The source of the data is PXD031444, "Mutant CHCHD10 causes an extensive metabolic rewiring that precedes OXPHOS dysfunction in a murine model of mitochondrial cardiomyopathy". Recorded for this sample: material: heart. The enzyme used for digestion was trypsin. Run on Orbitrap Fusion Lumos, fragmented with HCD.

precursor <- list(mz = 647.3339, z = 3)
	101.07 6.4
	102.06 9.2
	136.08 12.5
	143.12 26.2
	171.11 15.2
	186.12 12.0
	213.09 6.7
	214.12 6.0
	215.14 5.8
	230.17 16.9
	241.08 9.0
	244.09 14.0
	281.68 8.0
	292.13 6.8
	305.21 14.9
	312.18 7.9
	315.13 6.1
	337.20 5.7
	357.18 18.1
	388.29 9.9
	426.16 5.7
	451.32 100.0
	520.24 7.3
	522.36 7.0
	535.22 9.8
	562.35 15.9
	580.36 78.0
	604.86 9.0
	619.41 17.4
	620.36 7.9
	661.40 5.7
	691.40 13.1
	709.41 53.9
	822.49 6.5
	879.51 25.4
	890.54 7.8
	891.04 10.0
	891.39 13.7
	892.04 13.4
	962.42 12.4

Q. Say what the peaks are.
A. 451.32 -> y1 +K[TMTpro], 580.36 -> y2 +E, 709.41 -> y3 +E, 822.49 -> y4 +L, 879.51 -> y5 +G, 357.18 -> b3 +IDQ, 520.24 -> b4 +Y, 891.39 -> b8, 962.42 -> b9 +A, 562.35 -> y2-18, 281.68 -> y2-18^2, 691.40 -> y3-18, 143.12 -> int AV-28, 171.11 -> int AV, 244.09 -> int DQ, 292.13 -> int QY, 315.13 -> int GADA, 535.22 -> int DQYQ, 101.07 -> imm Q, 102.06 -> imm E, 136.08 -> imm Y, 305.21 -> whole tag

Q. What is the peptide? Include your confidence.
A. IDQYQGADAVGLEEK[TMTpro], 99%

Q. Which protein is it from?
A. Thioredoxin-like protein 1 (Txnl1, Q8CDN6), residues 88 to 102.